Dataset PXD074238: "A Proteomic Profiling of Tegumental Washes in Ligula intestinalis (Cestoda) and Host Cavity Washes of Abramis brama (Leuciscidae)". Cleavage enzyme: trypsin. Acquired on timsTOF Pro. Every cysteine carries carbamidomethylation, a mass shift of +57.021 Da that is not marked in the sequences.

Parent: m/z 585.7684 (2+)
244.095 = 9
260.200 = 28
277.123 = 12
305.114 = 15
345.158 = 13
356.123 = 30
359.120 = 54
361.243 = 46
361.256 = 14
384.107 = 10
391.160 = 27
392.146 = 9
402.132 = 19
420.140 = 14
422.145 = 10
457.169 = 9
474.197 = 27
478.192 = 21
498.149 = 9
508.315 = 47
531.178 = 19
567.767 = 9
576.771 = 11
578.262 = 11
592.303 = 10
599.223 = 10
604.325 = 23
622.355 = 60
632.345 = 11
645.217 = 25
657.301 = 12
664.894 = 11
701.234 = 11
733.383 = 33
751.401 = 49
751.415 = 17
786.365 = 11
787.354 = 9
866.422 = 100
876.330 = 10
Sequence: (fo)-FEDENFTLK
ID confidence: 90%
Mods: formylation on the N-terminus | Molecular formula: C53H75N11O19 | Calculated mass: 1169.5241 Da | Mass error: -1.6 ppm | Share of listed intensity explained: 66% | Bonds covered: 6 of 8
Annotation:
244.095 = 9 <internal EN>
260.200 = 28 <y2>
277.123 = 12 <a2>
305.114 = 15 <b2>
345.158 = 13 <?>
356.123 = 30 <?>
359.120 = 54 <internal DEN>
361.243 = 46 <y3>
361.256 = 14 <?>
384.107 = 10 <?>
391.160 = 27 <internal ENF>
392.146 = 9 <a3>
402.132 = 19 <b3-H2O>
420.140 = 14 <b3>
422.145 = 10 <?>
457.169 = 9 <?>
474.197 = 27 <?>
478.192 = 21 <?>
498.149 = 9 <?>
508.315 = 47 <y4>
531.178 = 19 <b4-H2O>
567.767 = 9 <?>
576.771 = 11 <prec-H2O++>
578.262 = 11 <?>
592.303 = 10 <?>
599.223 = 10 <?>
604.325 = 23 <?>
622.355 = 60 <y5>
632.345 = 11 <?>
645.217 = 25 <b5-H2O>
657.301 = 12 <?>
664.894 = 11 <?>
701.234 = 11 <?>
733.383 = 33 <y6-H2O>
751.401 = 49 <y6>
751.415 = 17 <?>
786.365 = 11 <?>
787.354 = 9 <?>
866.422 = 100 <y7>
876.330 = 10 <?>